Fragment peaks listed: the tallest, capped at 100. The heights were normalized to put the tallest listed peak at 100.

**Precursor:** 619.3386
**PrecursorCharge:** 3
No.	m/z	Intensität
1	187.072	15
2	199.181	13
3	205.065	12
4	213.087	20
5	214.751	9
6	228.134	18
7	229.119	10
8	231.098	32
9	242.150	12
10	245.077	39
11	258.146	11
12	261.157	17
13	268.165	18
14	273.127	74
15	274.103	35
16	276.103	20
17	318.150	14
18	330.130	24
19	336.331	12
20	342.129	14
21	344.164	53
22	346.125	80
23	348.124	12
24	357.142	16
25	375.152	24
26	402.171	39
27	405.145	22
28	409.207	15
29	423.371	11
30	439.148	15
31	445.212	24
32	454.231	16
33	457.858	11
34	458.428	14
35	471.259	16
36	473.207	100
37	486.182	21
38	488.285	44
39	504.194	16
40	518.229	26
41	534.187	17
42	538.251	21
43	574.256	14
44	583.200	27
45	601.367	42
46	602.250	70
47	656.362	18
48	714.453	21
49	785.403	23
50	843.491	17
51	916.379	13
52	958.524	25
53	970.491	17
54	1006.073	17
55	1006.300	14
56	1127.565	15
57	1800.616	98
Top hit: ITELQAEIDELININK [99%]
Modified residues: none; Elemental formula: C81H138N20O29; Calculated mass: 1854.9939 Da; Error: +0.1 ppm; Intensity explained: 15%; Source protein: GTPase-activating protein GYP5 (GYP5, Q12344); Position in protein: 850-865
Fragment ions: 261.157 is y2, 471.259 is y4-NH3, 488.285 is y4, 601.367 is y5, 656.362 is b6, 714.453 is y6, 785.403 is b7, 843.491 is y7, 958.524 is y8

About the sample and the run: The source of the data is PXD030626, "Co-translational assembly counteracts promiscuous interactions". Species: Saccharomyces cerevisiae. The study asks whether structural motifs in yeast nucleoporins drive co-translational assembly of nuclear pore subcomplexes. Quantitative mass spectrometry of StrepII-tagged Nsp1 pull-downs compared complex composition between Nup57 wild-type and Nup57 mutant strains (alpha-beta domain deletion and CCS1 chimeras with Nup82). The enzyme used for digestion was trypsin. The measurements were made on Orbitrap Fusion Lumos. Peaks come from MaxQuant's processed lists, in which most multiply charged fragments are given as 1+.